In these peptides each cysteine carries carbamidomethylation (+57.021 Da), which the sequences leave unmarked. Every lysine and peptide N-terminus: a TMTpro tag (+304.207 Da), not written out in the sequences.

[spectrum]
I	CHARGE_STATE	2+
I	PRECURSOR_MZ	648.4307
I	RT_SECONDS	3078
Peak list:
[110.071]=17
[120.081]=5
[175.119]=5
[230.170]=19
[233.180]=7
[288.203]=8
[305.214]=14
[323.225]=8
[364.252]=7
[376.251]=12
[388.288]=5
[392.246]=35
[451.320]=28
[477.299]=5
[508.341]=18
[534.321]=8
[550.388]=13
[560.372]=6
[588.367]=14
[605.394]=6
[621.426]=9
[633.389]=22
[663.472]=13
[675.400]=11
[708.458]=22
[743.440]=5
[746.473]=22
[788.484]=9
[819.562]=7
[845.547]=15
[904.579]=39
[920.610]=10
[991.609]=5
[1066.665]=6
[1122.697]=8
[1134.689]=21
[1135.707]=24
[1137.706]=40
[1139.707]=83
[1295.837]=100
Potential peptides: {"ATGVIVK": 0.99}
Mods: only the fixed ones
Precursor error: -0.1 ppm
Matched intensity: 25%
Bonds covered: 6 of 6
Taxon: Rattus norvegicus
Neutral mass: 1294.847 Da
Fragment assignments: 305.214 -> whole tag; 376.251 -> b1; 451.320 -> y1; 477.299 -> b2; 534.321 -> b3; 550.388 -> y2; 605.394 -> a4; 633.389 -> b4; 663.472 -> y3; 746.473 -> b5; 819.562 -> y5; 845.547 -> b6; 920.610 -> y6

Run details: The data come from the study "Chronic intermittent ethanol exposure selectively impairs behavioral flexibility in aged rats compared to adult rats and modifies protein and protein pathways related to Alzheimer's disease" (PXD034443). The material is from Rattus norvegicus. The sample: material: hippocampus; time: young adult (8 weeks old at start); tmt mix: ethanol gavage and water gavage rats; fraction: 13. Proteolysis: trypsin. These spectra were measured on Q Exactive HF.